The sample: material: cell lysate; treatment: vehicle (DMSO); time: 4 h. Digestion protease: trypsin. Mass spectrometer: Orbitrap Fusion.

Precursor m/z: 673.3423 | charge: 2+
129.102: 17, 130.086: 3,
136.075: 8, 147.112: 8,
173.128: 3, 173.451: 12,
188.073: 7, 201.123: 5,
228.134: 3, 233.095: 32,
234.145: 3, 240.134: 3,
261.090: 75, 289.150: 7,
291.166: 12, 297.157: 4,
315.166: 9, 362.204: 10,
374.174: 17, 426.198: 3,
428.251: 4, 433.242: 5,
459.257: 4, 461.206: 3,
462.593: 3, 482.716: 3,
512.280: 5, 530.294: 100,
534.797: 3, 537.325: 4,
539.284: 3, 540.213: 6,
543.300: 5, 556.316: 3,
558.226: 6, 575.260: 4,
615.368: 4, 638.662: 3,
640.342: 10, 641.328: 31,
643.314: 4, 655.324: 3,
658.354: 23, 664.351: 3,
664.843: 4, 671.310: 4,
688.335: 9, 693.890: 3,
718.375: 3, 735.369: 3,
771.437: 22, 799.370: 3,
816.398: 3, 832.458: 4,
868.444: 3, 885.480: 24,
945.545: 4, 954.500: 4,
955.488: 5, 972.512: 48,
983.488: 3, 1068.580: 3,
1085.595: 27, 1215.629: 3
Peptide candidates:
1. MELSNLQPAAGSK - 99%
Formula: C56H96N16O20S
Calculated mass: 1344.6708 Da
Bond coverage: 11 of 12
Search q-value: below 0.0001
Identified fragments: y1-H2O 129.102, y1-NH3 130.086, y1 147.112, LS-CO internal 173.128, LS internal 201.123, NL internal 228.134, a2 233.095, y2 234.145, PAA internal 240.134, b2 261.090, y3 291.166, QPA internal 297.157, LSN internal 315.166, y4 362.204, b3 374.174, LSNL internal 428.251, y5 433.242, b4 461.206, y6-H2O 512.280, y6 530.294, y11++ 543.300, b5-NH3 558.226, y7-H2O 640.342, y7-NH3 641.328, y7 658.354, b6-NH3 671.310, b6 688.335, y8 771.437, b7-NH3 799.370, b7 816.398, y9-NH3 868.444, y9 885.480, y10-H2O 954.500, y10-NH3 955.488, y10 972.512, y11-NH3 1068.580, y11 1085.595